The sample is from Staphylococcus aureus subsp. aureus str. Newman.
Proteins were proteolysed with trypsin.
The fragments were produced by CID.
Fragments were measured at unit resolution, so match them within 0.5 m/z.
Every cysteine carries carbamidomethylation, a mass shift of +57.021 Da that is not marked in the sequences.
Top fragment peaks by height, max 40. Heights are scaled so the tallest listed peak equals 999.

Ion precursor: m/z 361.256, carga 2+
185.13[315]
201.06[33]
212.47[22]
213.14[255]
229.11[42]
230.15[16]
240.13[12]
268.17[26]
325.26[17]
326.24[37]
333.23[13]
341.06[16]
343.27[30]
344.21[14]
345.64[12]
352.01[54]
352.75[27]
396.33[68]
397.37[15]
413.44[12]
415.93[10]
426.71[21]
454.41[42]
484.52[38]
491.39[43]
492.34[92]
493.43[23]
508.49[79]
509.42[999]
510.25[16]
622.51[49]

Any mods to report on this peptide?
Yes. Present: a heavy SILAC label on K7.

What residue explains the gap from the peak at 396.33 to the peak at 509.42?
Peak-to-peak difference 113.09; matches leucine or isoleucine (L/I), residue mass 113.08.

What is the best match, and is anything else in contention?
{"VILAIGK[Label:13C(6)15N(2)]": "99%"}

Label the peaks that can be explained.
185.13 (a2), 213.14 (b2), 325.26 (y3), 326.24 (b3), 396.33 (y4), 491.39 (y5-18), 492.34 (y5-17 or b5-18), 509.42 (y5), 510.25 (y5 isotope), 622.51 (y6)

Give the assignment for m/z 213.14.
The ion at m/z 213.14 is b2, corresponding to the first 2 residues (VI), charge 1+.

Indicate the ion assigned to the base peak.
The signal at m/z 509.42 corresponds to y5, namely the last 5 residues (LAIGK), charge 1+.

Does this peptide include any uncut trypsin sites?
No missed cleavages.